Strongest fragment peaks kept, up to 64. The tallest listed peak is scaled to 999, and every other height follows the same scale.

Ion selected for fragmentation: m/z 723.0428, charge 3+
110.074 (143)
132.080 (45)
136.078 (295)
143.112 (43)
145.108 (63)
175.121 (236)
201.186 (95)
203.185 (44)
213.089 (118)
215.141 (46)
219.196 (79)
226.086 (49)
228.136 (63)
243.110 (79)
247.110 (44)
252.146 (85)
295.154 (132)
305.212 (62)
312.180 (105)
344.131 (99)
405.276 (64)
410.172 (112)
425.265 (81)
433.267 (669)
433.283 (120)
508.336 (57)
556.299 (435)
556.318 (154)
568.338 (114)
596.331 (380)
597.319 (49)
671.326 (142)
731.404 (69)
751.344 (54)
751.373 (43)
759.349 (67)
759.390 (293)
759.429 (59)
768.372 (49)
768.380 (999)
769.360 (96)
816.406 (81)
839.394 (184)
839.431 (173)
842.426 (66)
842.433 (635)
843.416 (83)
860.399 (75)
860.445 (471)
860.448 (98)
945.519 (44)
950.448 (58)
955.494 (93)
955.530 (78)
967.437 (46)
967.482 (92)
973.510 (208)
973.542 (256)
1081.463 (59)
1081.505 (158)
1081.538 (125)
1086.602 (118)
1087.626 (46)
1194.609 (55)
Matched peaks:
y1 +R: 175.121
y2 +H: 312.180
y3 +L: 425.265
y4 +M: 556.299
y5 +D: 671.326
y6 +P: 768.380
y7 +A: 839.431
y8 +Q: 967.482
y9 +N: 1081.505
y10 +L: 1194.609
b1 +[iTRAQ8plex]-Q: 433.267
b2 +Y: 596.331
b3 +Y: 759.390
b4 +T: 860.445
b5 +L: 973.542
b6 +L: 1086.602
y2-17: 295.154
y6-17: 751.344
y8-17: 950.448
b4-18: 842.433
b4-17: 843.416
b5-18: 955.530
a1: 405.276
a2: 568.338
a3: 731.404
int TL: 215.141
int LN: 228.136
int NQ: 243.110
immonium H: 110.074
immonium Y: 136.078
intact tag: 305.212
Potential peptides:
1. [iTRAQ8plex]-QYYTLLNQAPDMLHR, probability 99%
Modified residues: an iTRAQ 8-plex tag on the N-terminus
Calculated monoisotopic mass: 2166.1199 Da
Error: -6.1 ppm
Explained intensity: 71%
Bond coverage: 14 of 14
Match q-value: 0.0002
Source protein: G3BP stress granule assembly factor 1 (G3BP1, A0ABI7ZQT3)
Neutral mass: 2166.107 Da

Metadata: Origin (species): Felis catus. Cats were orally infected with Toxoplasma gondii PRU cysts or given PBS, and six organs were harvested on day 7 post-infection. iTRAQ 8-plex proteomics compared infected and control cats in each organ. Sample details: time: 7 days post-infection. The proteins were cleaved with trypsin. Which instrument? TripleTOF 5600.